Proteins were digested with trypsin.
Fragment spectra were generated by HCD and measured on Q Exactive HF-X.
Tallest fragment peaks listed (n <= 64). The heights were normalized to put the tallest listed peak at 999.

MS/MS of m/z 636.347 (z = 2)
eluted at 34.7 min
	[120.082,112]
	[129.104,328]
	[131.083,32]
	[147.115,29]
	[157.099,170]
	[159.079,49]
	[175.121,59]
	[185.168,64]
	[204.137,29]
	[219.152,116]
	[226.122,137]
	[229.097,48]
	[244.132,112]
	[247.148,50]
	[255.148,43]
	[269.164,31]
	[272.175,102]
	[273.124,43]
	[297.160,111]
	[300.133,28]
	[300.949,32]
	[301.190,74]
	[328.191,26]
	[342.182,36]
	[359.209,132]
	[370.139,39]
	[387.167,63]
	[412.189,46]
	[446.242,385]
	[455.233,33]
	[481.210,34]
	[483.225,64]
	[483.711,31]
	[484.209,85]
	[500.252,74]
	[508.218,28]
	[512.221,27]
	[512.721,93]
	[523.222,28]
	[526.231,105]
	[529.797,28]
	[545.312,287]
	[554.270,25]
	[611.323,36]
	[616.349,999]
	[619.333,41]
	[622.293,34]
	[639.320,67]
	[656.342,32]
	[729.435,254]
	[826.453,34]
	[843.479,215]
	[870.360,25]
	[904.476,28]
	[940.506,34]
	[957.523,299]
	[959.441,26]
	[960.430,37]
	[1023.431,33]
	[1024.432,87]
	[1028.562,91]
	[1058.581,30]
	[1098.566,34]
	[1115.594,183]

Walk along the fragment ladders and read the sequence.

Precursor m/z 636.347, charge 2+, neutral mass 1270.679 Da.

From the C-terminus, the y series, with water plus one proton (19.018) as its origin:
y1 175.121: +156.103 = R
y2 272.175: +97.054 = P
y3 359.209: +87.034 = S
y4 446.242: +87.033 = S
y5 545.312: +99.070 = V
y6 616.349: +71.037 = A
y7 729.435: +113.086 = L/I
y8 843.479: +114.044 = N
y9 957.523: +114.044 = N
y10 1028.562: +71.039 = A
y11 1115.594: +87.032 = S
From the last y ion to the whole peptide (MH+): 156.09 = a gap that may be R, or G + V (this step gives no order)

The b-ion series, read from the N-terminus, with a start of 1.007 (one proton):
b? 157.099: +156.092 = a gap that may be R, or G + V (this step gives no order)
b? 244.132: +87.033 = S
b? 656.342: +412.210 = a stretch of undetermined residues
b? 826.453: +170.111 = a gap that may be A + V, or G + L/I (this step gives no order)

These singly charged ions give only part of the sequence: {156.092}SANNLAVSSPR. Mass does not tell L from I, so L stands for either.

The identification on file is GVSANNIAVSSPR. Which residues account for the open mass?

- GV: calculated 156.090, observed 156.092
The whole peptide comes to 1270.663 Da, against 1270.679 measured.

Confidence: 0.99
Fragment matches: y1 = 175.121, y2 = 272.175, y3 = 359.209, y4 = 446.242, y5 = 545.312, y6 = 616.349, y7 = 729.435, y8 = 843.479, y9 = 957.523, y10 = 1028.562, y11 = 1115.594, b2 = 157.099, b3 = 244.132, b7 = 656.342, b9 = 826.453, y2-NH3 = 255.148, y3-NH3 = 342.182, y11-NH3 = 1098.566, b3-H2O = 226.122, b4-H2O = 297.160, b5-NH3 = 412.189, b6-NH3 = 526.231, b7-NH3 = 639.320, a2 = 129.104, int(SA-CO) = 131.083, int(SA) = 159.079, int(NN) = 229.097, int(SAN) = 273.124, int(ANN) = 300.133, int(SANN) = 387.167